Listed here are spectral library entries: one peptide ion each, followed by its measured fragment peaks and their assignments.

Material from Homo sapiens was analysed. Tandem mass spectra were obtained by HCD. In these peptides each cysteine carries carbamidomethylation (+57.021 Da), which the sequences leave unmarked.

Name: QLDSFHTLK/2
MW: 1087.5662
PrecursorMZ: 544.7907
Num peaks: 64
110.072 2 imm H
120.081 2 imm F
129.066 2
129.103 12 y1-H2O
130.086 2 y1-NH3
133.086 2
136.076 2
147.113 6 y1
173.129 2
197.128 2
201.124 12 LD-CO internal
212.104 2
214.155 6 a2
225.123 2 b2-NH3
229.119 6 LD internal
240.097 10
242.151 2 b2
244.165 2
251.150 6
258.109 2
260.197 3 y2
337.188 8
357.251 9
361.245 6 y3
365.182 3
366.706 5 y6²⁺
395.199 2
402.227 3
417.220 2
424.220 14 y7²⁺
428.763 4
466.232 2
479.777 2
480.762 13 y8²⁺
494.737 2
498.306 5 y4
510.798 2
525.776 2
526.781 6
527.279 11
527.774 5
535.284 5
535.786 67 p-H2O²⁺
536.282 100 p-NH3²⁺
591.305 2
591.796 2
600.309 17
603.345 6
609.311 4
610.319 5
642.333 2
648.670 2
651.324 2
651.586 2
701.337 2
704.395 14
712.313 2
730.318 2
732.325 2
732.420 3
847.436 15 y7
860.481 2
861.391 8
960.513 9 y8
Posterior probability: 0.99

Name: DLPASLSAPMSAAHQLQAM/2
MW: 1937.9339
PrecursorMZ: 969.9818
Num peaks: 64
119.086 8
141.103 9 PA-CO internal
150.059 7 y1
169.098 20 PA internal
201.124 11 a2
229.119 5 b2
238.119 18 PAS-H2O internal
256.130 24 PAS internal
304.284 3
323.208 3
326.171 11 b3
331.144 7 y3-H2O
341.183 6
341.219 3
351.204 17
369.177 3
369.213 11 a4
378.178 3
397.209 13 b4
411.224 3
420.225 3
438.236 11
456.246 10 a5
466.231 16 b5-H2O
484.241 11 b5
491.263 3
509.273 11
527.284 10 PASLSA internal
569.330 3 a6
579.316 25 b6-H2O
595.266 5 PMSAAH internal
597.325 7 b6
606.290 13
624.300 7
642.311 5
666.348 8 b7-H2O
684.357 6 b7
719.373 11
723.326 9
727.359 13 y6
737.386 11 b8-H2O
746.379 6
755.396 11 b8
761.369 3
798.394 6 y7
836.410 6
855.921 12 y17²⁺
869.432 6 y8
881.397 3
907.448 3
956.465 10 y9
964.470 11
1035.507 20
1106.540 3
1122.539 10
1167.535 5 y11-NH3
1184.558 100 y11
1193.573 3
1255.594 24 y12
1342.628 34 y13
1455.709 9 y14
1542.737 7 y15
1543.739 8 y15 M+1
1590.797 3 b16
Posterior probability: 0.99

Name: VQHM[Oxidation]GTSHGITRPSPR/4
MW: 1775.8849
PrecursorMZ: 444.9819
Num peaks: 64
110.072 53 imm H
117.103 22
167.057 8
193.110 7
194.082 8
211.109 18 b2-NH3
221.105 16
228.136 26 b2
249.100 17
285.104 8
340.864 27 y9³⁺
341.020 7
359.031 95
365.197 8 b3
369.876 5 y10³⁺
372.200 26
372.450 17
388.199 24 y14⁴⁺
388.450 24 y14⁴⁺ M+1
399.713 11
399.960 25
400.210 19
403.558 5 y11³⁺
413.753 8 y7²⁺
415.711 25
415.961 38
416.211 30
420.221 16
420.472 9
422.566 11 y12³⁺
424.733 5
428.982 14 p-CH4SO⁴⁺
429.092 12
429.233 15 p-CH4SO⁴⁺ M+1
436.223 16
436.473 14
440.479 6 p-H2O⁴⁺
441.230 6
442.262 85 y8²⁺
450.245 20
456.261 16 y4
465.904 5
471.578 12 y13³⁺
484.251 6
489.925 9
490.259 14
495.931 100
510.792 27 y9²⁺
511.593 7
517.264 91 y14³⁺
526.938 7
532.614 11
532.943 33
548.604 8
553.947 22
554.277 46
554.809 11
604.833 10 y11²⁺
624.831 6 y12-NH3²⁺
633.344 66 y12²⁺
661.855 6
674.863 52 y13-CH4SO²⁺
696.388 6 y6-NH3
706.861 27 y13²⁺
Posterior probability: 0.99

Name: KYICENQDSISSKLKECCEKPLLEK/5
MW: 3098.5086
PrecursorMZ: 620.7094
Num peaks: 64
226.080 22
229.116 37
249.158 21
258.143 22 y2-H2O
262.083 12 CE-CO internal
276.153 22 y2
290.079 25 CE internal
292.165 21 b2
294.662 22
298.137 11
348.185 25
351.203 38
377.251 10 a3
387.236 30 b3-H2O
389.237 21 y3
399.184 19
404.120 23 CEN internal
405.246 80 b3
495.258 37
548.256 21 b4-NH3
558.965 19 y13³⁺
565.275 55 b4
569.540 10
587.953 66
594.321 35
599.375 59 y5
600.371 11
611.315 11
616.985 83 y15³⁺
654.682 35 y16³⁺
683.688 33 y17³⁺
684.024 51 y17³⁺ M+1
693.389 30
694.319 39 b5
716.369 20
717.356 25 y11²⁺
722.032 54 y18³⁺
733.335 10
733.835 11
759.037 50
760.359 10
773.895 29 y12²⁺
774.398 30 y12²⁺ M+1
791.355 25
808.363 24 b6
814.869 46
815.361 37
816.889 21
823.434 31
837.945 18 y13²⁺
851.923 10
881.453 34 y14²⁺
909.465 24
910.473 34
911.457 10
916.474 11
924.974 100 y15²⁺
948.428 19
1010.504 29
1011.503 62
1061.462 11
1126.539 21
1176.568 19 y9
1305.605 19 y10
Posterior probability: 0.99

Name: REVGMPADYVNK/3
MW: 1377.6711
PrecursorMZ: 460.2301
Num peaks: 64
120.081 11
129.102 18 y1-H2O
130.086 5 y1-NH3
136.075 10 imm Y
141.102 10 PA-CO internal
143.118 36
147.112 10 y1
167.080 3
169.097 8 PA internal
171.112 12
175.118 8
183.112 9
201.123 6
211.108 4
217.126 3
218.150 4
226.118 8
235.142 3
241.128 3
243.142 3 y2-H2O
244.129 6 y2-NH3
251.102 5 DY-CO internal
261.155 19 y2
262.153 3
274.187 9
279.097 5 DY internal
284.123 21 PAD internal
286.147 3 b2
300.154 5
323.169 5
350.133 5 ADY internal
357.222 3 a3
359.028 16
360.223 10 y3
378.165 3 DYV internal
385.217 3 b3
403.705 44 y7²⁺
414.246 7 a4
419.190 8
425.212 2 b4-NH3
429.088 12
442.239 100 b4
447.185 13 PADY internal
475.746 6
483.744 3
490.261 15
497.279 3
518.262 4
523.286 12 y4
545.285 52 a5
547.285 5
573.280 91 b5
589.318 3
617.828 3
621.300 20
638.312 27 y5
660.297 3 PADYVN internal
661.289 3
709.350 25 y6
732.332 6
750.343 41
789.384 3
806.401 34 y7
856.390 3 b8
Posterior probability: 0.99